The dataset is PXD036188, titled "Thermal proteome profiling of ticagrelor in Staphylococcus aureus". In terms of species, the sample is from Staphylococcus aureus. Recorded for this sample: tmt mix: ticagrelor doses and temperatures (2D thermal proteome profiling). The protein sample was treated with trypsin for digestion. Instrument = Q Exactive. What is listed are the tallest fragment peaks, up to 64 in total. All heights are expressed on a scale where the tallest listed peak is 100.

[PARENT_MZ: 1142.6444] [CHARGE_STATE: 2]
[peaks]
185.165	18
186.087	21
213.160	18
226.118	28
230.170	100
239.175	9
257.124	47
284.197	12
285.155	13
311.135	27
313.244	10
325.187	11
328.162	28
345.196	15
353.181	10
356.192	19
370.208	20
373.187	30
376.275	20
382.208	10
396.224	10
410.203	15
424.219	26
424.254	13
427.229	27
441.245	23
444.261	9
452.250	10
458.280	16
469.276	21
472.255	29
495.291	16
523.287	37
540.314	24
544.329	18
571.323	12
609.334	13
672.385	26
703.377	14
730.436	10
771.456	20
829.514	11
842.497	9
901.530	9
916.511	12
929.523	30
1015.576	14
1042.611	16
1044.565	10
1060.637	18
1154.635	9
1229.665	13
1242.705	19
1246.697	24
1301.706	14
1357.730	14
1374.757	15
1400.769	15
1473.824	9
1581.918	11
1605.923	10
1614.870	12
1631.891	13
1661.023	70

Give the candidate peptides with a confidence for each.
{"IVANAAISAVQGEK(tmt)PQFVVN": "99%"}

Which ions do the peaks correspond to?
703.38 -> y6, 1060.64 -> y7 +K(tmt), 1246.70 -> y9 +GE, 1374.76 -> y10 +Q, 1473.82 -> y11 +V, 1631.89 -> y13 +SA, 213.16 -> b2 +IV, 284.20 -> b3 +A, 469.28 -> b5 +NA, 540.31 -> b6 +A, 1581.92 -> b14, 1229.67 -> y9-NH3, 1357.73 -> y10-NH3, 1614.87 -> y13-NH3, 452.25 -> b5-NH3, 523.29 -> b6-NH3, 185.17 -> a2, 257.12 -> internal ANA, 285.16 -> internal VAN, 328.16 -> internal ANAA, 356.19 -> internal VANA, 370.21 -> internal NAAI, 373.19 -> internal PQF, 472.26 -> internal PQFV, 544.33 -> internal GEK(tmt), 571.32 -> internal PQFVV, 672.39 -> internal QGEK(tmt), 230.17 -> intact tag

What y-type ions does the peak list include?
y6, y7, y9, y10, y11 and y13.

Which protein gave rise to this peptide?
Putative 2-hydroxyacid dehydrogenase SAV2305 (SAV2305, Q99RW8), residues 298 to 317.

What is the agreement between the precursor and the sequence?
The error is -2.1 ppm, given a calculated m/z of 1142.6468.